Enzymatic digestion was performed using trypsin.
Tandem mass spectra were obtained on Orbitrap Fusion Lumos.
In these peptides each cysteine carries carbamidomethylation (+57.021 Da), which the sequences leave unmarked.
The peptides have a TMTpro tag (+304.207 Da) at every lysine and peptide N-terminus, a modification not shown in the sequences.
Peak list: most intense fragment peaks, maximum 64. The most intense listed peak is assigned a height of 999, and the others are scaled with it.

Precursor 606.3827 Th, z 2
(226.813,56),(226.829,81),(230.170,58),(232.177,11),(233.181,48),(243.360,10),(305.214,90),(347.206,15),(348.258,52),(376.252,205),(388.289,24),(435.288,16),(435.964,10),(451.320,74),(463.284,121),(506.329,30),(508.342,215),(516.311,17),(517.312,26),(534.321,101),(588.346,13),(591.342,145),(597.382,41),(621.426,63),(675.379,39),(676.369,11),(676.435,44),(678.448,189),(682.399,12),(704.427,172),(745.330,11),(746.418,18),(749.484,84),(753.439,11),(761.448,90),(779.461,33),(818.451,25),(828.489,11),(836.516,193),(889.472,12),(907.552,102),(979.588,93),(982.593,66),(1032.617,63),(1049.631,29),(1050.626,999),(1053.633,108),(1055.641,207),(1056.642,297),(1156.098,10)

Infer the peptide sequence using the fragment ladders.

The neutral mass of the precursor (m/z 606.3827, 2+) is 1210.751 Da.

Reading from the C-terminal end, the y series starts at water plus a proton (19.018):
y1 451.320: +432.302 = K(+304.21)
y2 508.342: +57.022 = G
y3 621.426: +113.084 = L/I
y4 678.448: +57.022 = G
y5 749.484: +71.036 = A
y6 836.516: +87.032 = S
Mass difference, last y ion to MH+: 375.24 = A with the terminal +304.21

Stepping through the b ions from the N-terminus, beginning from a proton (1.007):
b1 376.252: +375.245 = A with the terminal +304.21
b2 463.284: +87.032 = S
b3 534.321: +71.037 = A
b4 591.342: +57.021 = G
b5 704.427: +113.085 = L/I
b6 761.448: +57.021 = G
Remaining mass between the last b ion and MH+ - H2O: 432.30 = K(+304.21)

For the matched peptide, ASAGLGK, the calculated mass is 1210.753 Da. Telling L from I takes more than these masses.

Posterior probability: 99%
Fragment annotation:
y2	508.342
b1	376.252
y6	836.516
y4	678.448
b5	704.427
b4	591.342
b2	463.284
b3	534.321
intact tag	305.214
b6	761.448
y5	749.484
y1	451.320
y3	621.426
a1	348.258
a5	676.435
p-H2O++	597.382
a3	506.329
b3-H2O	516.311
a2	435.288